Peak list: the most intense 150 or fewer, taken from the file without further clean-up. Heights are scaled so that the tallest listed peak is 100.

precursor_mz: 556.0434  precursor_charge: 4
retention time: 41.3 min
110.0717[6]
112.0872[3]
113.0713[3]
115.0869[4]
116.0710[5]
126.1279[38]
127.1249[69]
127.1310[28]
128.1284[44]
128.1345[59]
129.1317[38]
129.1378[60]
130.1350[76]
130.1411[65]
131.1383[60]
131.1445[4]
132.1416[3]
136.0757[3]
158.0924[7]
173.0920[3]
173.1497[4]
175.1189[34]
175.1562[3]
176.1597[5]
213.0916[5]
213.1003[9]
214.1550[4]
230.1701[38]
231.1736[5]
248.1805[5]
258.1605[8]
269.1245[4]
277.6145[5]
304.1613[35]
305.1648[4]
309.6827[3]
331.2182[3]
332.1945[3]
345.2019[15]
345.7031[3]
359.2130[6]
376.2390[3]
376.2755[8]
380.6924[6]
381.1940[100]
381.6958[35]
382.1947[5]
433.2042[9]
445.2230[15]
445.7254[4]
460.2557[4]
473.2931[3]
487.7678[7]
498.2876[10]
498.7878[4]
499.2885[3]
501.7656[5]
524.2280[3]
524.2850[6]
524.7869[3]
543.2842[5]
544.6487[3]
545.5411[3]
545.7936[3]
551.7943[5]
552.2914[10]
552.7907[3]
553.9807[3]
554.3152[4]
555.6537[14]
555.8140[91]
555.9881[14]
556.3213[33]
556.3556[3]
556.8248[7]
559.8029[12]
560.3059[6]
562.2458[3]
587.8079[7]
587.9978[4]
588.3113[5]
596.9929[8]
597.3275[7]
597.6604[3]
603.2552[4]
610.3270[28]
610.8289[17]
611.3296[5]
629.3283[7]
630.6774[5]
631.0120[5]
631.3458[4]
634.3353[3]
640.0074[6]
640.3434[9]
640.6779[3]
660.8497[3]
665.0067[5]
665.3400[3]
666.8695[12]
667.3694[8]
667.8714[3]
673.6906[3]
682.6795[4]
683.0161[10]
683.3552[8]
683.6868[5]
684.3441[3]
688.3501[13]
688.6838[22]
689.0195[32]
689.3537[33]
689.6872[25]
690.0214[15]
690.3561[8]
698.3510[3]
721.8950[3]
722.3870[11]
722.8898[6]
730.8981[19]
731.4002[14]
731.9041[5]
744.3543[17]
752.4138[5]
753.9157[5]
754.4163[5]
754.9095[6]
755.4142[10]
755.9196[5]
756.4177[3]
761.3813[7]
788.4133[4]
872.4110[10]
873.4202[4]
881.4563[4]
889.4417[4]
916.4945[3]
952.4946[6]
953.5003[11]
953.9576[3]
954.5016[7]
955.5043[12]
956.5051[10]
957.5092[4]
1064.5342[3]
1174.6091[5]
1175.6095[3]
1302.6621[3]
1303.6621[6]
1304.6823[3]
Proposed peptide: (tmt)-ERMDQITAQK(tmt)EEER
Confidence: 99%
Runners-up: none found
Chemical formula: C86[13C]8H159N25[15N]2O32S; Share of listed intensity explained: 67%; Bonds covered: 13 of 13; Protein: Synaptopodin-2 (SYNPO2, F6QCJ5); Protein positions: 500-513; Species: Equus caballus; Neutral mass: 2220.144 Da; Residues whose order the peaks leave open: none
Annotated peaks:
112.0872,immonium R-NH3
126.1279,reporter ion
127.1249,reporter ion
127.1310,reporter ion
128.1284,reporter ion
128.1345,reporter ion
129.1317,reporter ion
129.1378,reporter ion
130.1350,reporter ion
130.1411,reporter ion
131.1383,reporter ion
131.1445,reporter ion
132.1416,reporter ion+i
158.0924,y1-NH3
173.0920,internal TA
175.1189,y1
230.1701,cleaved tag
231.1736,cleaved tag+i
258.1605,b2^2
304.1613,y2
305.1648,y2+i
331.2182,a1
359.2130,b1
381.1940,b4^2
381.6958,b4^2+i
382.1947,b4^2+2i
433.2042,y3
445.2230,b5^2
445.7254,b5^2+i
460.2557,y5^2
498.2876,b2-NH3
499.2885,b2-NH3+i
501.7656,b6^2
524.2850,y6^2
524.7869,y6^2+i
543.2842,b7-H2O^2
551.7943,parent-NH3^4
552.2914,b7^2
552.7907,b7^2+i
553.9807,b10^3
554.3152,b10^3+i
559.8029,y7^2
560.3059,y7^2+i
562.2458,y4
587.8079,b8^2
588.3113,b8^2+i
596.9929,b11^3
597.3275,b11^3+i
597.6604,b11^3+2i
610.3270,y8^2
610.8289,y8^2+i
611.3296,y8^2+2i
629.3283,b3-NH3
640.0074,b12^3
640.3434,b12^3+i
640.6779,b12^3+2i
666.8695,y9^2
667.3694,y9^2+i
667.8714,y9^2+2i
683.0161,b13^3
683.3552,b13^3+i
683.6868,b13^3+2i
721.8950,y10-H2O^2
722.3870,y10-NH3^2
722.8898,y10-NH3^2+i
730.8981,y10^2
731.4002,y10^2+i
731.9041,y10^2+2i
744.3543,b4-NH3
761.3813,b4
788.4133,y11^2
872.4110,b5-NH3
873.4202,b5-NH3+i
889.4417,b5
1174.6091,b8
1175.6095,b8+i
1302.6621,b9

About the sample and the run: The sample originates from Equus caballus. The sample: strain: Warmblood; material: gluteus medius muscle; mixed groups: myofibrillar myopathy and control horses in one TMT10 set; extract: RIPA buffer protein extract, tryptic peptides. Digest: trypsin. Analysis was carried out on Q Exactive HF.